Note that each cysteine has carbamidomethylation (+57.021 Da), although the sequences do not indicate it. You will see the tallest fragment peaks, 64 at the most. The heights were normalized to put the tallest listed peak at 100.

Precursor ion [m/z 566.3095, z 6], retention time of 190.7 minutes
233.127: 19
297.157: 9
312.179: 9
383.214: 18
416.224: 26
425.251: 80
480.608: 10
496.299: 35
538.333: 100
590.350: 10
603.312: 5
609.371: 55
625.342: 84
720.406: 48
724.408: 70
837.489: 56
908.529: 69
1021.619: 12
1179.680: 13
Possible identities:
* KAGPALAAGCTMVLKPASQTPYSALALVELAHR, probability 90%
PTMs: only the fixed ones
Chemical formula: C150H250N42O43S2
Mass error: +0.7 ppm
Explained intensity: 94%
Bond coverage: 13 of 32
Source protein: Glutarate-semialdehyde dehydrogenase (davD, Q88RC0)
Protein positions: 166-198
Organism: Pseudomonas putida
Observed mass: 3391.813 Da
Order not fixed by the main ion series: K1-A5, A8-T20, P21-Y22, S23-A24, H32-R33
What each peak is: 538.333 b6 | 625.342 y5 | 425.251 b5 | 724.408 y6 | 908.529 y8 | 837.489 y7 | 609.371 b7 | 720.406 y13^2 | 496.299 y4 | 383.214 y3 | 1179.680 y11 | 1021.619 y9 | 480.608 y13^3 | 590.350 y11^2 | 312.179 y2 | 297.157 int(AGPA) | 603.312 int(PYSALA)

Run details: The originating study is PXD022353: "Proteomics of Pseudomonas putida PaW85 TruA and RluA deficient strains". The sample was prepared from Pseudomonas putida KT2440. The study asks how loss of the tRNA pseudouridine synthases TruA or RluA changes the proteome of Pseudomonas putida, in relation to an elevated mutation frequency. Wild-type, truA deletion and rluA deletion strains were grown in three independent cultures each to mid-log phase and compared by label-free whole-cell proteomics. Recorded for this sample: strain: PaW85 (KT2440 isogenic); material: whole cells; genotype: truA deletion; medium: M9 glucose + casamino acids; time: mid-log phase. Digest: trypsin. Spectra were acquired on LTQ Orbitrap XL.